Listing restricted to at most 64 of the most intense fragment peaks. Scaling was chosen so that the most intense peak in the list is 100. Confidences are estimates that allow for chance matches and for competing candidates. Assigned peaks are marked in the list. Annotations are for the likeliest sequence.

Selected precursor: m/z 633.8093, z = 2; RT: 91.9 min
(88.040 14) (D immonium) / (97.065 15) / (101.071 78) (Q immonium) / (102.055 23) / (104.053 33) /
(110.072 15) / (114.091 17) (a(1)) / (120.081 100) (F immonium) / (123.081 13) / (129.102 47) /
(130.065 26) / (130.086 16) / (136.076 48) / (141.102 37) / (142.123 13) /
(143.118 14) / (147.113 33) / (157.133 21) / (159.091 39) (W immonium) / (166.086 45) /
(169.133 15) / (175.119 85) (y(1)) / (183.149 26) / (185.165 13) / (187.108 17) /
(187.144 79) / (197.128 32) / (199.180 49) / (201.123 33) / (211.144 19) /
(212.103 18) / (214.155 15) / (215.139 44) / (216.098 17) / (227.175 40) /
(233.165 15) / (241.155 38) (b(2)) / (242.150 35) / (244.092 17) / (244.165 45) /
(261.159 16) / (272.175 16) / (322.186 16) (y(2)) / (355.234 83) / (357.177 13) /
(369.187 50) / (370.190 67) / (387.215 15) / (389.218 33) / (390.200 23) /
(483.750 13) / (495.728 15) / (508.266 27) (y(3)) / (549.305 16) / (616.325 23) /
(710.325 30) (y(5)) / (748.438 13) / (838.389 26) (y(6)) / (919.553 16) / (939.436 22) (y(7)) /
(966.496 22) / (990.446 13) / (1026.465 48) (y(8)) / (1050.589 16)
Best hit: (ac)-VVSTQSDWFR
Confidence in the match: very high, 99%
PTMs: acetylation on the N-terminus; Elemental formula: C57H83N15O18; Share of listed intensity explained: 28%; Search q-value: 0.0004; Protein's organism: Giardia intestinalis; Measured neutral mass: 1265.604 Da

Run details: Species of origin: Giardia lamblia ATCC 50803. Conditions of this sample: material: trophozoite cells; medium: TYI-S-33; strain: WB-C6; genotype: parental, metronidazole sensitive. Enzymatic digestion was performed using trypsin. Note that the data were acquired on Q Exactive Plus with HCD fragmentation.